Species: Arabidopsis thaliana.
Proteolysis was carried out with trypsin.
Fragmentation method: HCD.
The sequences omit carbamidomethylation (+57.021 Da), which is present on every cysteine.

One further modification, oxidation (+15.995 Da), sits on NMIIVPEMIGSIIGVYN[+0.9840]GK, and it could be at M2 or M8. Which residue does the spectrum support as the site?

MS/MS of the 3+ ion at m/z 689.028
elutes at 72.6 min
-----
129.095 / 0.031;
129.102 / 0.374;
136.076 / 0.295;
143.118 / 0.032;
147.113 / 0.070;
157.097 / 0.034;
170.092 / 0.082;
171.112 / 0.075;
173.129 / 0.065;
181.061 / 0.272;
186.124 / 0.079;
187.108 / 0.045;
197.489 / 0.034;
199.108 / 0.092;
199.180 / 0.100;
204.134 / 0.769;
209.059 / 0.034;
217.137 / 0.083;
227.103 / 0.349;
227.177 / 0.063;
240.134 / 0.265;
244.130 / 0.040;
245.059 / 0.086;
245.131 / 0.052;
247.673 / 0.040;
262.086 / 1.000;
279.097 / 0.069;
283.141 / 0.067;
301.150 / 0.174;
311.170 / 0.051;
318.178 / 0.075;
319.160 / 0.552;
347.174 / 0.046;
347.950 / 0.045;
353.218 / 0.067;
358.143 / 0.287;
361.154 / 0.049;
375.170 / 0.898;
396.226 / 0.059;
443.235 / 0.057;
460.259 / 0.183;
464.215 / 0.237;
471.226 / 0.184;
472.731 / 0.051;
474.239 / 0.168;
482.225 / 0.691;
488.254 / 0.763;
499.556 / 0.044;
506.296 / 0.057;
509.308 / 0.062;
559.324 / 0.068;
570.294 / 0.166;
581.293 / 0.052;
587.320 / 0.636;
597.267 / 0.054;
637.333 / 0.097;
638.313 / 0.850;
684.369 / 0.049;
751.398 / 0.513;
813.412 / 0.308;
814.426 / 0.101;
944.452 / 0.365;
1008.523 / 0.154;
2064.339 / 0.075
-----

M2 is the site: NM[+15.9949]IIVPEMIGSIIGVYN[+0.9840]GK. The assignment to M2 agrees with b2 at 262.086, b3 at 375.170 and b4 at 488.254, while the assignment to M8 does not.

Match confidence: 99%
Labelled peaks: {"y1-H2O": 129.102, "immonium Y": 136.076, "int(IG-CO)": 143.118, "y1": 147.113, "int(GV)": 157.097, "int(IG)": 171.112, "y2-H2O": 186.124, "y2-NH3": 187.108, "int(PE-CO)": 199.108, "int(II-CO)": 199.180, "y2": 204.134, "int(MI-CO)": 217.137, "int(PE)": 227.103, "int(II)": 227.177, "b2-NH3": 245.059, "int(MI)": 245.131, "b2": 262.086, "int(YN[+0.9840])": 279.097, "y3-H2O": 301.150, "b3-CH4SO": 311.170, "y3": 319.160, "a3": 347.174, "b3-NH3": 358.143, "b3": 375.170, "a4": 460.259, "y4-H2O": 464.215, "b4-NH3": 471.226, "y4": 482.225, "b4": 488.254, "a5": 559.324, "b5-NH3": 570.294, "y5": 581.293, "b5": 587.320, "y6": 638.313, "b6": 684.369, "y7": 751.398, "b7": 813.412, "b8": 944.452, "y10": 1008.523}